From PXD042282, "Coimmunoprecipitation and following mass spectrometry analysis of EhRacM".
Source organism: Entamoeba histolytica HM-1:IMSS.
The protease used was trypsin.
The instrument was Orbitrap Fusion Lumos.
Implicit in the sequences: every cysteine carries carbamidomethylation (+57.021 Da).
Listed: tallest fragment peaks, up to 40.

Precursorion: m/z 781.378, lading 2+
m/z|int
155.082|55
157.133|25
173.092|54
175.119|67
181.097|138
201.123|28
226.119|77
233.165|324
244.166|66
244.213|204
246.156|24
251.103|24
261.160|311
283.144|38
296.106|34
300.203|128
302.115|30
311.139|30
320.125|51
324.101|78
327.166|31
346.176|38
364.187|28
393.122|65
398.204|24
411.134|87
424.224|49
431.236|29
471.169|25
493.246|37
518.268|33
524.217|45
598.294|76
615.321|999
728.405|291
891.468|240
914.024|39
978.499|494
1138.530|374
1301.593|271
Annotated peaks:
175.119: y1
246.156: y2
431.236: y4
518.268: y5
615.321: y6
728.405: y7
891.468: y8
978.499: y9
1138.530: y10
1301.593: y11
261.160: b2
424.224: b3
598.294: y6-NH3
233.165: a2
251.103: int. SY
283.144: int. FY-CO
296.106: int. YC-CO
311.139: int. FY
324.101: int. YC
346.176: int. SYL-H2O
364.187: int. SYL
393.122: int. YCS-H2O
411.134: int. YCS
471.169: int. FYC
524.217: int. CSYL
Likeliest peptide: LFYCSYLPSGQAR (prob. 99%)
Modifications: only the fixed ones; Calculated monoisotopic mass: 1560.7395 Da; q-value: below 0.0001; Protein: Ubiquitin-activating enzyme, putative (EHI_020270, C4M7T9); Location: 923-935; Taxon: Entamoeba histolytica